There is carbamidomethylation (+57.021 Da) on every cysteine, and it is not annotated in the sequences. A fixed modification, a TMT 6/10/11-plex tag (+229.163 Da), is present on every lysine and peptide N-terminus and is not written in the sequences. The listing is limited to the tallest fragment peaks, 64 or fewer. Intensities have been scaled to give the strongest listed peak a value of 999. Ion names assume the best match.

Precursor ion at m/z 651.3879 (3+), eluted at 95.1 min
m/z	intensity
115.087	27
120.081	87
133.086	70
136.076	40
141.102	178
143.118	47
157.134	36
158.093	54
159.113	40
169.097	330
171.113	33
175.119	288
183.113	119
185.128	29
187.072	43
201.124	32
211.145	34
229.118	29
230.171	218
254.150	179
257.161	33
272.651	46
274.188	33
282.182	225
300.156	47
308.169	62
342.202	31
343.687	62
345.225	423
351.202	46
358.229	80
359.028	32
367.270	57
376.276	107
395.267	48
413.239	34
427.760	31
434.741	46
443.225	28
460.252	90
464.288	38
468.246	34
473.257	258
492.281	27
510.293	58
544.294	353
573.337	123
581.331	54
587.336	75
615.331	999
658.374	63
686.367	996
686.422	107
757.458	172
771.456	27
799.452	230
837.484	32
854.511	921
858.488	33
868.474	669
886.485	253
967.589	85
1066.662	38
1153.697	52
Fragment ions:
mz,ion
175.119,y1
274.188,y2
345.225,y3
460.252,y4
573.337,y5
686.422,y6
757.458,y7
854.511,y8
427.760,y8++
967.589,y9
1066.662,y10
1153.697,y11
358.229,b1
473.257,b2
544.294,b3
615.331,b4
686.367,b5
799.452,b6
886.485,b7
158.093,y1-NH3
257.161,y2-NH3
443.225,y4-NH3
837.484,y8-NH3
868.474,b7-H2O
587.336,a4
658.374,a5
771.456,a6
858.488,a7
141.102,PA-CO internal
143.118,AV-CO internal
157.134,AL-CO internal
169.097,PA internal
171.113,AV internal
183.113,LS-H2O internal
185.128,AL internal
187.072,DA internal
201.124,LS internal
211.145,LP internal
229.118,LD internal
282.182,LPA internal
300.156,LDA internal
342.202,LLD internal
395.267,LPAL internal
413.239,ALLD internal
510.293,PALLD internal
581.331,PALLDA internal
230.171,tag ion
Rank 1: QDAAALSVLPALLDAVR
Assignment confidence: 99%
PTMs: only the fixed ones
Chemical formula: C84[13C]4H151N22[15N]O26
Monoisotopic mass: 1951.1305 Da
Explained intensity: 89%
Protein: Cardiotrophin-1 (Ctf1, Q60753)
Residues: 89-105
Residues whose order the peaks leave open: none

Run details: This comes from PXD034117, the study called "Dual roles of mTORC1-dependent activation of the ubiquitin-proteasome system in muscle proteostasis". This one is from Mus musculus. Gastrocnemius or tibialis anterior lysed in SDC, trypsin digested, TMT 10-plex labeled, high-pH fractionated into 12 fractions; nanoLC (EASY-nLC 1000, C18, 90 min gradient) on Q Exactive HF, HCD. Cleavage enzyme: trypsin. The spectra were recorded on Q Exactive HF.